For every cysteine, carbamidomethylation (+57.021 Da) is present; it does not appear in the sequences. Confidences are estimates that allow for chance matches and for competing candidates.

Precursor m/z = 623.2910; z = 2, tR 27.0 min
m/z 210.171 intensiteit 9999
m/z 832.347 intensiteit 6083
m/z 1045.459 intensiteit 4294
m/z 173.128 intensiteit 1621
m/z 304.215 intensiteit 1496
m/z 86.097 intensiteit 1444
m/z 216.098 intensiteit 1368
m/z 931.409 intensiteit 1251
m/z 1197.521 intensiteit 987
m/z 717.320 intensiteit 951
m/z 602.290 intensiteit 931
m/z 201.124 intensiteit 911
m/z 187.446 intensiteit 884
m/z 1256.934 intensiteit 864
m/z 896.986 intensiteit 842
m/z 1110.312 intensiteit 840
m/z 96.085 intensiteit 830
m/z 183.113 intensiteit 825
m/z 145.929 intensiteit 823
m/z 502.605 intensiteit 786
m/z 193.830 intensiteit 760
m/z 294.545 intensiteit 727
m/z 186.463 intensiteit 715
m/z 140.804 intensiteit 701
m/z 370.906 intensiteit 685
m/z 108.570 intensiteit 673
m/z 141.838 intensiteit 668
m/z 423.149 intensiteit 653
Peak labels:
y4	602.290
y5 +D	717.320
y6 +D	832.347
y7 +V	931.409
y8 +N	1045.459
b2 +VT	201.124
b2-H2O	183.113
a2	173.128
Candidates:
- VTNVDDTYYR (firm, 99%)
Mods: none
Chemical formula: C54H80N14O20
Share of listed intensity explained: 39%
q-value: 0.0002
Neutral mass: 1244.567 Da

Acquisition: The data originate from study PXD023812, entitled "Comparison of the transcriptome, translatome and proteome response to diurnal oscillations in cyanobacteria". The sample analysed here came from Synechocystis sp. PCC 6803 substr. GT-I. Proteolysis was carried out with trypsin. Acquired on Q Exactive HF with HCD.